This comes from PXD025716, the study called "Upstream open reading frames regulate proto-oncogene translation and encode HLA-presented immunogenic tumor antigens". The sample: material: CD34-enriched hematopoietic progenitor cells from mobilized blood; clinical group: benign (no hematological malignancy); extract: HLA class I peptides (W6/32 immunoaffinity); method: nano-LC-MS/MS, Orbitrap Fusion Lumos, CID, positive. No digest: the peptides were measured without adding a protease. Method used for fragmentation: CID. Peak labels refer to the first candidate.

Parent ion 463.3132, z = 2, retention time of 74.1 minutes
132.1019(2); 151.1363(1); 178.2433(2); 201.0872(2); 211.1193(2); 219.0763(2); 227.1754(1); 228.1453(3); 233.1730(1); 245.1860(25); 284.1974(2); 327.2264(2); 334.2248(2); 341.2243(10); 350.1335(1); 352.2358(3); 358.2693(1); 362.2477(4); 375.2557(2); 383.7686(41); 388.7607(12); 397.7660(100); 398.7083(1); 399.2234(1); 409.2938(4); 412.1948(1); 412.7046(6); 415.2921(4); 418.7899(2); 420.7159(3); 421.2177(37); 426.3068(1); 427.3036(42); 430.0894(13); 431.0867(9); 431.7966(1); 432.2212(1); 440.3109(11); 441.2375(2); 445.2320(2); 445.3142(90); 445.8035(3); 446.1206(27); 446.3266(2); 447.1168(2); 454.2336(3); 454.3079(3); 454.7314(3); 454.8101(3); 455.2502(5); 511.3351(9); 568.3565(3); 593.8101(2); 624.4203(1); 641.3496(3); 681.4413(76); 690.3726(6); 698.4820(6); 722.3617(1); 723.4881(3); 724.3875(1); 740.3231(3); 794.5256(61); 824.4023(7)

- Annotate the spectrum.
  397.7660 -> b_8++ | 681.4413 -> b_7 | 794.5256 -> b_8 | 245.1860 -> y_2 | 388.7607 -> b_8-H2O++ | 511.3351 -> b_5 | 698.4820 -> y_7 | 415.2921 -> y_4 | 568.3565 -> b_6 | 454.3079 -> precursor-H2O++ | 228.1453 -> b_2 | 211.1193 -> b_2-NH3 | 284.1974 -> int LGL | 132.1019 -> y_1 | 358.2693 -> y_3 | 227.1754 -> y_2-H2O

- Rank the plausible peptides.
  ARLGLGLLL
P(correct): 0.95
Could also be: n/a

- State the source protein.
  Signal transducer CD24 (CD24, P25063), residues 7 to 15.

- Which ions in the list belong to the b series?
  b2, b5, b6, b7 and b8.